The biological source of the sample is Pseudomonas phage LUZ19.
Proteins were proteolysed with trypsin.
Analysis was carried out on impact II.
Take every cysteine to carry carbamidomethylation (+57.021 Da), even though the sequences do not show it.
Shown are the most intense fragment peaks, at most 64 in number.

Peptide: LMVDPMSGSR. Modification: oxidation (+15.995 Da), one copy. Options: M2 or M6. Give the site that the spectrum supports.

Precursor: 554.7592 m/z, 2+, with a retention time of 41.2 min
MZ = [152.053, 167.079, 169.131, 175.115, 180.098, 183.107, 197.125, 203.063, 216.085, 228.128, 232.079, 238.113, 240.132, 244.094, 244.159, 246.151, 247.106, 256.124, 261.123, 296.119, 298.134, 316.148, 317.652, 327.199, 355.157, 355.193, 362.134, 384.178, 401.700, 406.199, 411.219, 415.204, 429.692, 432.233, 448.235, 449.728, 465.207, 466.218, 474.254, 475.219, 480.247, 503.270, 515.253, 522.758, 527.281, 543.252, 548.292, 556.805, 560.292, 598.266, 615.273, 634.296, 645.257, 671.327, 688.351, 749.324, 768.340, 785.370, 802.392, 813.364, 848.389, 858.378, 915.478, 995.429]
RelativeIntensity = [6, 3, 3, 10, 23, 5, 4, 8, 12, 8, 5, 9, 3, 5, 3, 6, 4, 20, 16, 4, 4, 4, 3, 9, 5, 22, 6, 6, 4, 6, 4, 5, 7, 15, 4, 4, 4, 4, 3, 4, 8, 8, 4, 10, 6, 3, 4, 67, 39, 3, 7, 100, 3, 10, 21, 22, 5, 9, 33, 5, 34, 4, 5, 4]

The modification sits at M2, so the peptide is LM(ox)VDPMSGSR. Agreement with y6 at 634.296, y7 at 749.324 and y8 at 848.389 is found for M2 but not for M6.

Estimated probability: 0.99
Explained peaks:
406.199,y4
634.296,y6 +PM
317.652,y6(2+)
749.324,y7 +D
848.389,y8 +V
995.429,y9 +M(ox)
261.123,b2 +LM(ox)
475.219,b4 +VD
411.219,b4-CH4SO
522.758,precursor-CH4SO(2+)
362.134,M(ox)VD internal